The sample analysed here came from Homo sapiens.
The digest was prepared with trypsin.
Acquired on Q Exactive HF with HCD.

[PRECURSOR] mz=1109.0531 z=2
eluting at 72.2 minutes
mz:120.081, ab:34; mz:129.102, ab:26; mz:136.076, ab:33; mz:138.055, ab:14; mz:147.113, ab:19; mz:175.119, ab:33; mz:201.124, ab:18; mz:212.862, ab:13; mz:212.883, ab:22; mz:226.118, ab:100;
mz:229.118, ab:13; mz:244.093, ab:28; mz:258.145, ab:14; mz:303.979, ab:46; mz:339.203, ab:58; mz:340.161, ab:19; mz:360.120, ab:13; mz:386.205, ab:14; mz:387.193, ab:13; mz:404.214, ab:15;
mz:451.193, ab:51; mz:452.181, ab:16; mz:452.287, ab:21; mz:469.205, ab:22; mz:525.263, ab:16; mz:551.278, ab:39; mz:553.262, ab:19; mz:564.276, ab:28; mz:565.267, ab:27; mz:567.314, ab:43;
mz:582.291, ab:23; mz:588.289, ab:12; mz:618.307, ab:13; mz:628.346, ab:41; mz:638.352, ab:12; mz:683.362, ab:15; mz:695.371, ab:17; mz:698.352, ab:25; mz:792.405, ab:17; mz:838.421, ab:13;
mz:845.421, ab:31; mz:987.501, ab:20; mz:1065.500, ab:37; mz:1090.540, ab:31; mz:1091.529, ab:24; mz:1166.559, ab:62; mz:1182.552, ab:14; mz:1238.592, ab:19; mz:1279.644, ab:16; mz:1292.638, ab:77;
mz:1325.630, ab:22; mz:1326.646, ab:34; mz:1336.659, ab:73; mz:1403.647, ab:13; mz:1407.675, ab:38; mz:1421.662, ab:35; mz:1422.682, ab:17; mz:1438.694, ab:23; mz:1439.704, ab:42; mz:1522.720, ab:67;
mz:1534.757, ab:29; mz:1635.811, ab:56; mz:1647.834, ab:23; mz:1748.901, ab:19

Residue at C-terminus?
Lysine, symbol K.

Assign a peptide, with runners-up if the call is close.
{"ENPQLLDAGITGYFFFQEK": 0.99}

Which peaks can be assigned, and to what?
120.081 immonium F; 129.102 y1-H2O; 136.076 immonium Y; 147.113 y1; 201.124 internal-LD-CO; 226.118 internal-PQ; 229.118 internal-LD; 244.093 b2; 258.145 y2-H2O; 339.203 internal-PQL; 340.161 internal-NPQ; 386.205 y3-H2O; 387.193 y3-NH3; 404.214 y3; 451.193 b4-H2O; 452.181 b4-NH3; 452.287 internal-PQLL; 469.205 b4; 551.278 y4; 564.276 b5-H2O; 565.267 b5-NH3; 567.314 internal-PQLLD; 582.291 b5; 638.352 internal-PQLLDA; 695.371 b6; 698.352 y5; 845.421 y6; 987.501 y17^2; 1065.500 y8; 1166.559 y9; 1279.644 y10; 1336.659 y11; 1407.675 y12; 1522.720 y13; 1635.811 y14; 1748.901 y15

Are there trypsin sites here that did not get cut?
None.

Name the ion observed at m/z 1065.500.
m/z 1065.500 is y8: the last 8 residues (GYFFFQEK), charge 1+.

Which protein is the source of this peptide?
Protein O-glucosyltransferase 3 (POGLUT3, Q7Z4H8), residues 331 to 349.